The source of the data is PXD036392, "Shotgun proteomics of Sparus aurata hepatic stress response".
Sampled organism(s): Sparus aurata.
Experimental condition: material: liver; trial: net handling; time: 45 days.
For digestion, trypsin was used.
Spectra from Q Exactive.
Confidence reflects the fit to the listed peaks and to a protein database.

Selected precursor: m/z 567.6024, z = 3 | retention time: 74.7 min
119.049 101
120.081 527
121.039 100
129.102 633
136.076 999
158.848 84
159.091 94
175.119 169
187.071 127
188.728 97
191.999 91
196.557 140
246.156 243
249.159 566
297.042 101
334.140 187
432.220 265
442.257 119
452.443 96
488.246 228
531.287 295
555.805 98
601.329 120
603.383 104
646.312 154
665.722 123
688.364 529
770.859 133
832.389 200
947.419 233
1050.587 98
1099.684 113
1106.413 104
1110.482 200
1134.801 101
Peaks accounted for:
175.119  y(1) +R
246.156  y(2) +A
432.220  y(4) +GE
531.287  y(5) +V
646.312  y(6) +D
832.389  y(7) +W
947.419  y(8) +D
1110.482  y(9) +Y
249.159  a(2)
187.071  int AD
136.076  Imm-Y
159.091  Imm-W
First choice: YLADKYDWDVGEAR - near certain
PTMs: none
Molecular formula: C77H109N19O25
Calculated mass: 1699.7842 Da
Error: +0.7 ppm
Backbone bonds with an ion: 8 of 13
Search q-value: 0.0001
Neutral mass: 1699.785 Da
Residues the ladder does not order: Y1-K5, G11-E12